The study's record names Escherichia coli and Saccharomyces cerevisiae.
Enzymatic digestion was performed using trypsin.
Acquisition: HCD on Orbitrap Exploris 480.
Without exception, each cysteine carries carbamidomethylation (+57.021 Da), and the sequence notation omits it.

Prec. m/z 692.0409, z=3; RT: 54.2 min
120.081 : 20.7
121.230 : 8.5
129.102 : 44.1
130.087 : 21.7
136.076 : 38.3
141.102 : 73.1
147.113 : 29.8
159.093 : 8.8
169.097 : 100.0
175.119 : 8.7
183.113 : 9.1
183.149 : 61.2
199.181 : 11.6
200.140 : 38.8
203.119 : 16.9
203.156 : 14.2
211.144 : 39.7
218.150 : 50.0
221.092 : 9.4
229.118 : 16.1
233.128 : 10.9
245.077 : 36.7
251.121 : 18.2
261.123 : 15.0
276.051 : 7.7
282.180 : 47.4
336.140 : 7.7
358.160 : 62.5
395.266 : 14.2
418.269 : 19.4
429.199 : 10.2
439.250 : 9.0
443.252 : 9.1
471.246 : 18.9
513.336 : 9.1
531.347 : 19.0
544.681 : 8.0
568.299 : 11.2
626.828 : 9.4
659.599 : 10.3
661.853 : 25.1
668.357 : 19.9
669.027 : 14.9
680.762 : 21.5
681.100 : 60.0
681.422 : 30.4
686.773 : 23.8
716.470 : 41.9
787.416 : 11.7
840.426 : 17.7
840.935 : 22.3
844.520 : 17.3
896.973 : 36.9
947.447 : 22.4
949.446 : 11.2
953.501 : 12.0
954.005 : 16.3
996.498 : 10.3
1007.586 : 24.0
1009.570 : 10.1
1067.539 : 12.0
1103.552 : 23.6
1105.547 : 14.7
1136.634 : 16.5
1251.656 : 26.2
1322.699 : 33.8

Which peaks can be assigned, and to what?
* 147.113 = y1
* 218.150 = y2
* 418.269 = y4
* 531.347 = y5
* 716.470 = y7
* 844.520 = y8
* 1007.586 = y9
* 1136.634 = y10
* 1251.656 = y11
* 1322.699 = y12
* 661.853 = y12^2
* 840.426 = y15^2
* 896.973 = y16^2
* 953.501 = y17^2
* 169.097 = b2
* 282.180 = b3
* 395.266 = b4
* 1067.539 = b10
* 129.102 = y1-H2O
* 130.087 = y1-NH3
* 200.140 = y2-H2O
* 513.336 = y5-H2O
* 141.102 = a2
* 183.149 = int PI-CO
* 211.144 = int PI
* 229.118 = int LD
* 245.077 = int DE
* 358.160 = int LDE
* 429.199 = int DEIA
* 471.246 = int ILDE
* 568.299 = int PILDE
* 136.076 = Imm-Y
* 840.935 = y15^2 M+1
* 954.005 = y17^2 M+1

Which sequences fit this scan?
APILDEIADEYQGKLTVAK
Reliability: 99%